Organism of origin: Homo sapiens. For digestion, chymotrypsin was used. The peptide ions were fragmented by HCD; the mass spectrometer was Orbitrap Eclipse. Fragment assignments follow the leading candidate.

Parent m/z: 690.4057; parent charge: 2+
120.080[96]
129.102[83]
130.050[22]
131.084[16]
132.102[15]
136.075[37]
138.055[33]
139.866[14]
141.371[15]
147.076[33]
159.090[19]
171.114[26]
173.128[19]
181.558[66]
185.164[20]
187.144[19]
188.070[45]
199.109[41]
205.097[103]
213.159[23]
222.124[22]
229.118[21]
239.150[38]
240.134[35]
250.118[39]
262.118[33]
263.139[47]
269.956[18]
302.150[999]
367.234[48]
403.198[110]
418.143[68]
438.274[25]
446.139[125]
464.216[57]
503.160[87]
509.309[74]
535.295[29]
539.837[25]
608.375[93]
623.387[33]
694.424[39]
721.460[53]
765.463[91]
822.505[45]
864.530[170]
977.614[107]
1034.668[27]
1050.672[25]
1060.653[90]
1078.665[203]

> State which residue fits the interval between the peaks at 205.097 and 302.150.
Taking the difference yields 97.053, in agreement with proline (P), residue mass 97.053.

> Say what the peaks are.
y1	205.10
y2	302.15
y3	403.20
b6	623.39
b7	694.42
b8	765.46
b9	864.53
b10	977.61
b11	1078.67
b11++	539.84
b2-H2O	239.15
b2-NH3	240.13
b11-H2O	1060.65
a11	1050.67
internal-IG	171.11
internal-VI-CO	185.16
internal-TP	199.11
internal-VI	213.16
internal-PIGV	367.23
internal-PIGVA	438.27
internal-PIGVAA	509.31
Imm-W	159.09

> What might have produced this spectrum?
{"KQPIGVAAVITPW": "99%"}

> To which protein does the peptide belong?
Succinate-semialdehyde dehydrogenase, mitochondrial (ALDH5A1, P51649), residues 192 to 204.

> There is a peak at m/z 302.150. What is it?
That peak, m/z 302.150, is y2: the last 2 residues (PW), charge 1+.

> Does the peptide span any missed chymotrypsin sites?
Count: 0.

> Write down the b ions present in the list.
b6, b7, b8, b9, b10 and b11.